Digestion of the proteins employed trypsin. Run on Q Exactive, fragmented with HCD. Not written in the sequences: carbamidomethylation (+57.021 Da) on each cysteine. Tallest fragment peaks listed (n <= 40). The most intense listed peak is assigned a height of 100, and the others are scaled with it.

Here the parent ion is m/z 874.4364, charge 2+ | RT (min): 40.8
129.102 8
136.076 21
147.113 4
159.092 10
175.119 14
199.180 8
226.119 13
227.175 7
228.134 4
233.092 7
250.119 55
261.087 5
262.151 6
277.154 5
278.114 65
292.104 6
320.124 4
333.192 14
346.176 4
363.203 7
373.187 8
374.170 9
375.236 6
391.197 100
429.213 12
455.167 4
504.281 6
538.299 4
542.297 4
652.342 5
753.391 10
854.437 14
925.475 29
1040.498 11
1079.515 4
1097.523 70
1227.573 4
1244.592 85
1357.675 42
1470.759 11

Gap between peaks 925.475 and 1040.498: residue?
Gap: 115.023 | Match: aspartate (D) | Residue mass: 115.027

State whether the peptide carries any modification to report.
Nope.

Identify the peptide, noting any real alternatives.
NYLLFGDATTNYSIR, probability 99%

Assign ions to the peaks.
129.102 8 unknown
136.076 21 Imm-Y
147.113 4 unknown
159.092 10 unknown
175.119 14 y1
199.180 8 internal-LL-28
226.119 13 unknown
227.175 7 internal-LL
228.134 4 unknown
233.092 7 unknown
250.119 55 a2
261.087 5 b2-17
262.151 6 unknown
277.154 5 internal-YL
278.114 65 b2
292.104 6 unknown
320.124 4 internal-FGD
333.192 14 unknown
346.176 4 unknown
363.203 7 a3
373.187 8 b3-18
374.170 9 b3-17
375.236 6 y3
391.197 100 b3
429.213 12 unknown
455.167 4 unknown
504.281 6 b4
538.299 4 y4
542.297 4 unknown
652.342 5 y5
753.391 10 y6
854.437 14 y7
925.475 29 y8
1040.498 11 y9
1079.515 4 unknown
1097.523 70 y10
1227.573 4 y11-17
1244.592 85 y11
1357.675 42 y12
1470.759 11 y13

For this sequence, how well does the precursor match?
The theoretical m/z is 874.4361, which gives an error of +0.3 ppm.